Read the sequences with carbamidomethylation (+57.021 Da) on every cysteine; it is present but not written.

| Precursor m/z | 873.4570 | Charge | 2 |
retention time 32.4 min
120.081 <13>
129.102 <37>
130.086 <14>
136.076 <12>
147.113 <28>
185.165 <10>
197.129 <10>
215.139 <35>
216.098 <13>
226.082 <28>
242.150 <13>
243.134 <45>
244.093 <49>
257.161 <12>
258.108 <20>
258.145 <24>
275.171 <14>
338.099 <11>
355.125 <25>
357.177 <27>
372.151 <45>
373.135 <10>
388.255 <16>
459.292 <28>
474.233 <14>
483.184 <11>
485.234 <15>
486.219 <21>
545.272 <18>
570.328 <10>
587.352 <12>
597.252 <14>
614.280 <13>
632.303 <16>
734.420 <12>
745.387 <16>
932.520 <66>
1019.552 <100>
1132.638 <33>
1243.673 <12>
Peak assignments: Imm-F 120.081 | y1-H2O 129.102 | y1-NH3 130.086 | y1 147.113 | a2 215.139 | internal EN-CO 216.098 | internal EN-H2O 226.082 | internal QI 242.150 | b2 243.134 | internal EN 244.093 | y2-H2O 257.161 | internal EQ 258.108 | y2-NH3 258.145 | y2 275.171 | internal ENE-H2O 355.125 | b3 357.177 | internal NEQ 372.151 | internal ENE 373.135 | y3 388.255 | y4 459.292 | internal PTFQ 474.233 | internal NEQI 485.234 | b4 486.219 | internal PTFQA 545.272 | y5-NH3 570.328 | y5 587.352 | b5-NH3 597.252 | b5 614.280 | y6 734.420 | y8 932.520 | y9 1019.552 | y10 1132.638 | y11-NH3 1243.673
Call: IENEQISPTFQALQK
Confidence: very strong, 99%
Elemental formula: C77H124N20O26 | Monoisotopic mass: 1744.8996 Da | Mass error: -0.1 ppm | Share of listed intensity explained: 91% | Bond coverage: 12 of 14 | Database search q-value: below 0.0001 | Protein match: DNA-binding protein (VSAL_II0763, B6ES33) | Residues: 68-82 | Measured neutral mass: 1744.899 Da

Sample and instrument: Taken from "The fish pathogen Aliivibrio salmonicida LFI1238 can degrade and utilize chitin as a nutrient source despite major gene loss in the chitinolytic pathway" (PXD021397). The sample is from Aliivibrio salmonicida LFI1238. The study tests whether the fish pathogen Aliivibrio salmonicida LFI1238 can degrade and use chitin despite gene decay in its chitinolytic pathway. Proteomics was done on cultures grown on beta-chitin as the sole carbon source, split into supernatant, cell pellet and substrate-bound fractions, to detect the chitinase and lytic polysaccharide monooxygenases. Sample details: strain: LFI1238; medium: minimal medium with 1% beta-chitin as sole carbon source; time: mid-exponential phase. The proteins underwent trypsin digestion. Spectra from Q Exactive, fragmentation method HCD.